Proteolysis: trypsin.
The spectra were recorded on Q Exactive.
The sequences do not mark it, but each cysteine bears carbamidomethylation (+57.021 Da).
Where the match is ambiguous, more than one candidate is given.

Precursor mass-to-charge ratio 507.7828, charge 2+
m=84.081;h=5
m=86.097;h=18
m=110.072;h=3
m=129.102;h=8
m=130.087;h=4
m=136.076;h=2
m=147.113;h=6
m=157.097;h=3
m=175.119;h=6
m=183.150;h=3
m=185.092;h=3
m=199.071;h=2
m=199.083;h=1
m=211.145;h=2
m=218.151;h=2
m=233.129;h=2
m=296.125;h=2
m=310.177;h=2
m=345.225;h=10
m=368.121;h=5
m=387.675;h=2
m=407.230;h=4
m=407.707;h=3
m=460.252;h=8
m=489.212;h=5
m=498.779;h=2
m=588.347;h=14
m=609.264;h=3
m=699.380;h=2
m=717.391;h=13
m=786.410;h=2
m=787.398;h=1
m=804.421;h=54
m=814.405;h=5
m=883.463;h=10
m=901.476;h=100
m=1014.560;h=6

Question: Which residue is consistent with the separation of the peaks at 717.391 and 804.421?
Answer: The distance between the peaks is 87.030, which fits the residue mass of serine (S), 87.032.

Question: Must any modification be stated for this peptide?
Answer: Negative.

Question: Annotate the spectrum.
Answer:
| m/z | ion |
|---|---|
| 175.119 | y1 +R |
| 345.225 | y3 +AV |
| 460.252 | y4 +D |
| 588.347 | y5 +K |
| 717.391 | y6 +E |
| 804.421 | y7 +S |
| 901.476 | y8 +P |
| 211.145 | b2 +IP |
| 699.380 | y6-H2O |
| 786.410 | y7-H2O |
| 787.398 | y7-NH3 |
| 883.463 | y8-H2O |
| 183.150 | a2 |
| 498.779 | precursor-H2O++ |
| 1014.560 | precursor |
| 157.097 | int. PS-CO |
| 185.092 | int. PS |
| 84.081 | Imm-K-NH3 |
| 86.097 | Imm-L/I |

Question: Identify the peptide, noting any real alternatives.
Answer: {"IPSEKDAVR": "confident"}

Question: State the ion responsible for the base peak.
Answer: The ion y8 gives the peak at m/z 901.476; it corresponds to the last 8 residues (PSEKDAVR), charge 1+.

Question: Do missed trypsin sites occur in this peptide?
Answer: Number missed: 1, directly after K5.